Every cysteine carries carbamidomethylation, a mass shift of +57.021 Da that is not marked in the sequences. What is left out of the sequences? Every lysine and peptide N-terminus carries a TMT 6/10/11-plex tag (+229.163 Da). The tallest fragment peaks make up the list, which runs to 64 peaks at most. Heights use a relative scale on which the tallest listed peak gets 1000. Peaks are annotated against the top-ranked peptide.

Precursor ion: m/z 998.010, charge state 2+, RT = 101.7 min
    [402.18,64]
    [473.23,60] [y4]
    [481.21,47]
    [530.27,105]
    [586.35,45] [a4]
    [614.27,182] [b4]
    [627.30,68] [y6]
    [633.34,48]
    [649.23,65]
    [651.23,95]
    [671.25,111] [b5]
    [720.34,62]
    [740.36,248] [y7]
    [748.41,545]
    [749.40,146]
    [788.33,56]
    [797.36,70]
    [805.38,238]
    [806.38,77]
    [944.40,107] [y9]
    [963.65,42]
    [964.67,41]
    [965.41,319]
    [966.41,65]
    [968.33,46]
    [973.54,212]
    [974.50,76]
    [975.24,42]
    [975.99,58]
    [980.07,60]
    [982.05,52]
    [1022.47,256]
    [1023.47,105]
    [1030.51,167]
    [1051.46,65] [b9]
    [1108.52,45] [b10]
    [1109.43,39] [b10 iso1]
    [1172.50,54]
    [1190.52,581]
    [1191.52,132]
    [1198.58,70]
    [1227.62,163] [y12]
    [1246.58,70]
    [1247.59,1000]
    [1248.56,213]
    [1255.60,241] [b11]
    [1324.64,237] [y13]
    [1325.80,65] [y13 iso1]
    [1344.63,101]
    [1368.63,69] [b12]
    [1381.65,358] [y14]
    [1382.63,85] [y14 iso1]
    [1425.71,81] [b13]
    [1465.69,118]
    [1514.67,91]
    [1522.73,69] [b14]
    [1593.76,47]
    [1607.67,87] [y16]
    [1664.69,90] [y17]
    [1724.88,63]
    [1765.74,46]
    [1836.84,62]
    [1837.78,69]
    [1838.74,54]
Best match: TGPEGPP[+15.9949]GLGFP[+15.9949]GPP[+15.9949]GQR
Assignment confidence: likely, 70%
Lower-ranked matches: something else, unlikely, 30%

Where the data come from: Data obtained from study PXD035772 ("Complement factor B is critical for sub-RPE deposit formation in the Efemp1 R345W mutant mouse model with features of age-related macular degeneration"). Sample: Mus musculus. Proteins were proteolysed with trypsin. Instrument = Orbitrap Fusion Lumos; fragmentation = CID. MS2 resolution: low (0.5 m/z tolerance).